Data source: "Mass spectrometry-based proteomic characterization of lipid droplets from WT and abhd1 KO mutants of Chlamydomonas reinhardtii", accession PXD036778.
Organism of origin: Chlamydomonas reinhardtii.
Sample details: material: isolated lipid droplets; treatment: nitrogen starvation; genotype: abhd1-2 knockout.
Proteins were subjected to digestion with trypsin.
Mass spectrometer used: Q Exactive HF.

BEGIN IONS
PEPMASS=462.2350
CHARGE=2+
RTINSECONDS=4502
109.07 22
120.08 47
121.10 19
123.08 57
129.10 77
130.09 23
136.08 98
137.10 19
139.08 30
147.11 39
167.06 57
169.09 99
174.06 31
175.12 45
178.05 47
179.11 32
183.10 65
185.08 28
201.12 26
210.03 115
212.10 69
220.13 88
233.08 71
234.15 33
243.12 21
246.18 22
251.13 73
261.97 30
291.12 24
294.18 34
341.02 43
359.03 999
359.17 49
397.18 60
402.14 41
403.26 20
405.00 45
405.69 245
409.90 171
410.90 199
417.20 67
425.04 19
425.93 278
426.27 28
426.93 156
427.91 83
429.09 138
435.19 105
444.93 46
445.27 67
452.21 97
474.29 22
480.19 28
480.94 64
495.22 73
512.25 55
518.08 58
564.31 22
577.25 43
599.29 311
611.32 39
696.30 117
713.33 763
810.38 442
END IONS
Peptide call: IPNFW[Dioxidation]SK 90%
Mods: dioxidation on W5; Molecular formula: C44H62N10O12; Calculated mass: 922.4549 Da; Mass error: +0.6 ppm; Backbone bonds with an ion: 6 of 6; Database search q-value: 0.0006; Organism: Chlamydomonas reinhardtii; Residues the ladder does not order: none
Interpreted peaks:
- imm. F, 120.08
- y1-H2O, 129.10
- y1-NH3, 130.09
- y1, 147.11
- y2, 234.15
- PNF internal, 359.17
- y6-NH3++, 397.18
- y6++, 405.69
- y3-NH3, 435.19
- y3, 452.21
- NFW[Dioxidation] internal, 480.19
- PNFW[Dioxidation] internal, 577.25
- y4, 599.29
- y5-NH3, 696.30
- y5, 713.33
- y6, 810.38